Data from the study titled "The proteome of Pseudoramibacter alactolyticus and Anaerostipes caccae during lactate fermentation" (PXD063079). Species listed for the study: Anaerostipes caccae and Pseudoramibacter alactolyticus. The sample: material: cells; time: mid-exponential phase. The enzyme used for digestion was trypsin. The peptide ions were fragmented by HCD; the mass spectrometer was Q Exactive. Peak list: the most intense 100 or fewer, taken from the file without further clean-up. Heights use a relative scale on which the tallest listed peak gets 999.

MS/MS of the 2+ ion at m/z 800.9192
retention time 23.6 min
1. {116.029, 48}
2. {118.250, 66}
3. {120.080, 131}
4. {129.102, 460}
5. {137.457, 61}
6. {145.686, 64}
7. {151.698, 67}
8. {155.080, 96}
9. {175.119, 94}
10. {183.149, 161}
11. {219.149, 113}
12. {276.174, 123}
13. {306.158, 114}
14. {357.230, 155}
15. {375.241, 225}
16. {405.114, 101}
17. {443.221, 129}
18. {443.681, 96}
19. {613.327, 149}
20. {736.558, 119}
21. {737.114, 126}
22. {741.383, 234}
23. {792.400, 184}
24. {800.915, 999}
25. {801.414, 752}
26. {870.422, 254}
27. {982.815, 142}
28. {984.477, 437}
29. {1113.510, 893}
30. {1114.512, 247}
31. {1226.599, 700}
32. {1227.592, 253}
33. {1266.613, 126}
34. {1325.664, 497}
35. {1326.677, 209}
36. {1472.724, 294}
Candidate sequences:
1. KFVIENEQGLHMR | confident, 99%
PTMs: none
Molecular formula: C70H113N21O20S
Calculated mass: 1599.8191 Da
Mass error: +2.9 ppm
Intensity explained: 79%
Cleavages seen: 11 of 12
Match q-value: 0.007
Organism: Anaerostipes caccae
Neutral mass: 1599.824 Da
Residues whose order the peaks leave open: G9-L10
Peaks accounted for:
120.080 → Imm-F
175.119 → y1
276.174 → b2
306.158 → y2
357.230 → b3-H2O
375.241 → b3
443.221 → y3
613.327 → y5
741.383 → y6
792.400 → prec-NH3++
800.915 → prec++
801.414 → prec++ isotope
870.422 → y7
984.477 → y8
1113.510 → y9
1114.512 → y9 isotope
1226.599 → y10
1227.592 → y10 isotope
1325.664 → y11
1326.677 → y11 isotope
1472.724 → y12